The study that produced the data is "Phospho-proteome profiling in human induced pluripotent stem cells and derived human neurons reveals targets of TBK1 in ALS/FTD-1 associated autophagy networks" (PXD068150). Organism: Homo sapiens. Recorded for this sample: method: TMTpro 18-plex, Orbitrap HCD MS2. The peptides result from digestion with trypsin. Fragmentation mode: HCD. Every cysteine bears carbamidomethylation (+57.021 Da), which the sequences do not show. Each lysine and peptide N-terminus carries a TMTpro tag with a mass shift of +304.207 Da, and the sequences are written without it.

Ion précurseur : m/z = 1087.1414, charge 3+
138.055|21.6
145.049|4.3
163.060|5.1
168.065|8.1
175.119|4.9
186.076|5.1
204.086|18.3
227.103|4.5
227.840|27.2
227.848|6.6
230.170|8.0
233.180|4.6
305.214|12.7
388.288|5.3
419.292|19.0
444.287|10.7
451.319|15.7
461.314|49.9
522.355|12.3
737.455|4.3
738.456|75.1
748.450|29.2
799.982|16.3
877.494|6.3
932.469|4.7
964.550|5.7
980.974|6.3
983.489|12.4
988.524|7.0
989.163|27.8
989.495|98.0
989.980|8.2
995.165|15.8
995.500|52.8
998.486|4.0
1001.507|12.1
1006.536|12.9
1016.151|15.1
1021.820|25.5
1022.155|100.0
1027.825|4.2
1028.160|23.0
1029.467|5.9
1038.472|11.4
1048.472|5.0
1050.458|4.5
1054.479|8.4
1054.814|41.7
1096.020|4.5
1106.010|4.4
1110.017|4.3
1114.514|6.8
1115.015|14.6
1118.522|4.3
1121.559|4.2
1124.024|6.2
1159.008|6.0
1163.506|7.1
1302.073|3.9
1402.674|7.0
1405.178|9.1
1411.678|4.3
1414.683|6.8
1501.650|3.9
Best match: RPPT[+79.9663]PEAQS[+79.9663]EEERS[+79.9663]DEEPEAK
Assignment confidence: 90%
Runners-up: none close
PTMs: phosphorylation on T4, phosphorylation on S9 and phosphorylation on S14; Molecular formula: C114[13C]14H208N31[15N]4O57P3; Precursor mass error: +0.2 ppm; Explained intensity: 25%; Backbone bonds with an ion: 7 of 20; Protein: PAXIP1-associated glutamate-rich protein 1 (PAGR1, Q9BTK6); Protein's organism: Homo sapiens; Order taken from the database: P2-S14, P18-E19
Peak labels:
  305.214 tag ion
  451.319 y1
  461.314 b1
  522.355 y2
  738.456 b4-H3PO4
  748.450 y4
  877.494 y5
  964.550 b6-H3PO4
  988.524 y6-H2O
  1006.536 y6
  1050.458 y15-H3PO4^2
  1054.479 parent-H3PO4^3
  1121.559 y7
  1163.506 y17-H3PO4^2